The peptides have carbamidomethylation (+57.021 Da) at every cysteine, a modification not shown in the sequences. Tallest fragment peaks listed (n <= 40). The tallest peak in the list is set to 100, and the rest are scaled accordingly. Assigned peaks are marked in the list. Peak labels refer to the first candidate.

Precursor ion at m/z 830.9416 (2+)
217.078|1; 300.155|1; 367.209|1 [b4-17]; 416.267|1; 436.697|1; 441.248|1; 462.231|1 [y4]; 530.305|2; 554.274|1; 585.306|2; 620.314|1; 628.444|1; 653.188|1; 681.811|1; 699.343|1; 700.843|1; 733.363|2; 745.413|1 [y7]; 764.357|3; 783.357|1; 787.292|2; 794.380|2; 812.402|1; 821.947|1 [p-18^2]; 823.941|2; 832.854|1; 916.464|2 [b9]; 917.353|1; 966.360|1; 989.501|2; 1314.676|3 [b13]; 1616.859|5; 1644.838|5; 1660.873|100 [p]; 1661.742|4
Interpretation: RGGLQTMTALGIDTAR (60%)
Observed mass: 1659.869 Da

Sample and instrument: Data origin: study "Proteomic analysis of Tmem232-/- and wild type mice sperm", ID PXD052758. The material is from Mus musculus. Recorded for this sample: material: sperm from caudal epididymis; time: 8 weeks old; multiplexed genotypes: Tmem232 knockout and wild type. For digestion, trypsin was used. Measured on timsTOF Pro. Multiply charged fragments may be listed at their singly charged m/z, since the data were charge-deconvoluted.